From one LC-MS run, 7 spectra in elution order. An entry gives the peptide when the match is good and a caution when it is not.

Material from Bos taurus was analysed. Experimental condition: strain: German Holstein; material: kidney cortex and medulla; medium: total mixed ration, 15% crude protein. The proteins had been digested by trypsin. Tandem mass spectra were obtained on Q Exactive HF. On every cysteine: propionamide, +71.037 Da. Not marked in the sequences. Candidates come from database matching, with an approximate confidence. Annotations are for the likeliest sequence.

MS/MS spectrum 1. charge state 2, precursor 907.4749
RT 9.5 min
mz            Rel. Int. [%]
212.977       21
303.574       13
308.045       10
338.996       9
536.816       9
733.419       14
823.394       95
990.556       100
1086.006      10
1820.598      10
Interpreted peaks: no ion series assigned
Top hit: not identified
Neutral mass: 1812.935 Da

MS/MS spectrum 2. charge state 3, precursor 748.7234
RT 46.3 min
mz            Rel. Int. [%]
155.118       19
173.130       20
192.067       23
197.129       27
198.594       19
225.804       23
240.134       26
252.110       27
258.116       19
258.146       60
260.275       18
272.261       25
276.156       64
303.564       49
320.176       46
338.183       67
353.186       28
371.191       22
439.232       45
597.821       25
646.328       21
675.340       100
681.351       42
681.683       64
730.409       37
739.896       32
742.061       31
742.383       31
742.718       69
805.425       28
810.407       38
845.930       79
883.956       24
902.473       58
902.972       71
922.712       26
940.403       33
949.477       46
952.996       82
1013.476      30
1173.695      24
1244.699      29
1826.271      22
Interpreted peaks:
ion	m/z
y2 +EK	276.156
y14++	810.407
y15++ +A	845.930
y16++ +L	902.473
y17++ +T	952.996
y18+++ +H	681.351
b3 +SLH	338.183
b4 +T	439.232
y2-H2O	258.146
b3-H2O	320.176
a2	173.130
parent-NH3+++	742.383
y18+++ iso1	681.683
parent-NH3+++ iso1	742.718
y16++ iso1	902.972
Top hit: SLHTLATQQGRPVSDFLDEK selected as M+2
How sure: probable
Molecular formula: C97H156N28O33
Calculated mass: 2241.1390 Da
Share of listed intensity explained: 50%
Bonds covered: 6 of 19
Taxon: Bos taurus
Neutral mass: 2243.148 Da (M+2 peak)

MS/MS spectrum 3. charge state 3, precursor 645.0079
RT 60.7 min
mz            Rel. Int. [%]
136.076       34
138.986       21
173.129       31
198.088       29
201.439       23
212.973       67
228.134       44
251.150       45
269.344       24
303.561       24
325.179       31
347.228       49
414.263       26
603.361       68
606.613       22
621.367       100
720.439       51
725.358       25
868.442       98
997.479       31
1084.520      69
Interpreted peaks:
ion	m/z
y3 +SLK	347.228
y8	868.442
y9 +E	997.479
y10 +S	1084.520
b2 +HI	251.150
b6	621.367
b7 +V	720.439
b6-H2O	603.361
internal-VQ	228.134
Y immonium	136.076
Top hit: HILGSIVQSEGSYVDSLK selected as M+1
How sure: probable
Molecular formula: C85H138N22O29
Calculated mass: 1931.0000 Da
Share of listed intensity explained: 65%
Bonds covered: 7 of 17
Taxon: Bos taurus
Neutral mass: 1932.002 Da (M+1 peak)

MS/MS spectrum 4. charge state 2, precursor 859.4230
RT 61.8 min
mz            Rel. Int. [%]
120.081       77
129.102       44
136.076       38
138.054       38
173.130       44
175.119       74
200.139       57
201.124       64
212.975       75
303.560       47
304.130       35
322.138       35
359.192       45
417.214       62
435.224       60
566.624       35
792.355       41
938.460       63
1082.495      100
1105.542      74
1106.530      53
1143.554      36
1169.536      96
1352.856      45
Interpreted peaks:
ion	m/z
y1 +R	175.119
y8	938.460
y10 +GS	1082.495
y11 +S	1169.536
b2 +IS	201.124
b4 +FS	435.224
y11-CH4SO	1105.542
b4-H2O	417.214
a2	173.130
internal-SFS-H2O	304.130
internal-SFS	322.138
F immonium	120.081
Top hit: ISFSLSGSGANNFM[+15.9949]IR selected as M+1
How sure: probable
Molecular formula: C74H117N21O24S
Calculated mass: 1715.8301 Da
Share of listed intensity explained: 59%
Bonds covered: 6 of 15
Taxon: Bos taurus
Neutral mass: 1716.831 Da (M+1 peak)

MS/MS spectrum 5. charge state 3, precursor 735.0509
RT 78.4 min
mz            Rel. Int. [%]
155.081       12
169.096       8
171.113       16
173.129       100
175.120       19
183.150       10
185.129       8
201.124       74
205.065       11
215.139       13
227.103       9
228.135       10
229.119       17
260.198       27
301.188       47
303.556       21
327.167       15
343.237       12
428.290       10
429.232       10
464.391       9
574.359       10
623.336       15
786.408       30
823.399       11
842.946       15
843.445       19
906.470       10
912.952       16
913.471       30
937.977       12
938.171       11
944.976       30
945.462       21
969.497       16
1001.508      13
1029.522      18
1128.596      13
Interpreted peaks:
ion	m/z
y2 +LK	260.198
y5 +SFE	623.336
y8 +YKD	1029.522
y9 +V	1128.596
y13++	786.408
y14++ +L	842.946
y16++ +GM[+15.9949]	944.976
y17++ +L	1001.508
b2 +SL	201.124
a2	173.129
internal-LG	171.113
internal-GM[+15.9949]	205.065
internal-QV	228.135
internal-DL	229.119
y14++ iso1	843.445
Top hit: SLLGM[+15.9949]LSDLQVYKDSFELK selected as M+1
How sure: probable
Molecular formula: C99H160N22O32S
Calculated mass: 2201.1290 Da
Share of listed intensity explained: 55%
Bonds covered: 8 of 18
Taxon: Bos taurus
Neutral mass: 2202.131 Da (M+1 peak)

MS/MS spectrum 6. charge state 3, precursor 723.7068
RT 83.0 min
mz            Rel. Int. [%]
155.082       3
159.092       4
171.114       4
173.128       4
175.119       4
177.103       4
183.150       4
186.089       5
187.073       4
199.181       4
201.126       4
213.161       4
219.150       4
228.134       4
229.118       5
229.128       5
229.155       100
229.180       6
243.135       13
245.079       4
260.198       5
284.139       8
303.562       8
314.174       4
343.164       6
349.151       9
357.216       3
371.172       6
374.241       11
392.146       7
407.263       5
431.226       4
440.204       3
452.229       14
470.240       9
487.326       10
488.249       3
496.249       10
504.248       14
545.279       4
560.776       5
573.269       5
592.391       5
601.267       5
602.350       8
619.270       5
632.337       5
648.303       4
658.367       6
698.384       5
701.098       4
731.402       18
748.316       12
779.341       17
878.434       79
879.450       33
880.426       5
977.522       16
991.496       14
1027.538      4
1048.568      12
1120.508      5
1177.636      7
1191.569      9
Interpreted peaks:
ion	m/z
y2 +LK	260.198
y3 +N	374.241
y4 +L	487.326
y5 +D	602.350
y6 +E	731.402
y8 +VF	977.522
y9 +A	1048.568
b6	648.303
b7 +M	779.341
b9 +VI	991.496
b9++	496.249
b10++ +E	560.776
b11 +A	1191.569
y3-NH3	357.216
y7-NH3++	431.226
a2	177.103
internal-IEA	314.174
internal-DLN	343.164
internal-FED	392.146
Top hit: GFEKADMVIEAVFEDLNLK selected as M+1
How sure: secure
Molecular formula: C98H154N22O31S
Calculated mass: 2167.0871 Da
Share of listed intensity explained: 27%
Bonds covered: 10 of 18
Neutral mass: 2168.099 Da (M+1 peak)

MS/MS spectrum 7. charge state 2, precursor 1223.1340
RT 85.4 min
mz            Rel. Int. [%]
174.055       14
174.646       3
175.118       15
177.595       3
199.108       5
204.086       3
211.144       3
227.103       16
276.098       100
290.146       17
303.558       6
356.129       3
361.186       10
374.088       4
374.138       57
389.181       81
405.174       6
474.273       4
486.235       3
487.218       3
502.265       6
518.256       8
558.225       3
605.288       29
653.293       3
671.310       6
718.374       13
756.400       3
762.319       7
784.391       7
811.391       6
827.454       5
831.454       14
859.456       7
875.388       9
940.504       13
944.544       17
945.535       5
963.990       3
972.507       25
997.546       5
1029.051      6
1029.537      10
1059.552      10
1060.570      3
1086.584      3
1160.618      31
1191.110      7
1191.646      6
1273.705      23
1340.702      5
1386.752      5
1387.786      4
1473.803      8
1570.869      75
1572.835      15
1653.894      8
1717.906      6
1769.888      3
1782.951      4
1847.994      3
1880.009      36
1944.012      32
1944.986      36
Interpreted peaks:
ion	m/z
y1 +R	175.118
y2 +D	290.146
y3 +D	405.174
y4 +L	518.256
y5 +S	605.288
y6 +L	718.374
y7 +L	831.454
y8 +I	944.544
y9 +D	1059.552
y10 +T	1160.618
y11 +I	1273.705
y13 +SL	1473.803
y14 +P	1570.869
y15 +M[+15.9949]	1717.906
y15++	859.456
y17 +PE	1944.012
y17++	972.507
y18++ +L	1029.051
b2 +GW[+31.9898]	276.098
b3 +I	389.181
b4 +L	502.265
b7 +PEM[+15.9949]	875.388
y15-CH4SO++	827.454
y16-CH4SO	1782.951
y17-CH4SO	1880.009
y17-CH4SO++	940.504
y17-NH3++	963.990
a3	361.186
a4	474.273
internal-PE-CO	199.108
internal-LP	211.144
internal-PE	227.103
internal-PEM[+15.9949]-H2O	356.129
internal-PEM[+15.9949]	374.138
internal-LPEM[+15.9949]	487.218
internal-PEM[+15.9949]PS	558.225
internal-PEM[+15.9949]PSL	671.310
Top hit: GW[+31.9898]ILPEM[+15.9949]PSLITDILLSLDDR
How sure: probable
Molecular formula: C109H177N25O36S
Calculated mass: 2444.2509 Da
Share of listed intensity explained: 80%
Bonds covered: 17 of 20
Taxon: Bos taurus
Neutral mass: 2444.253 Da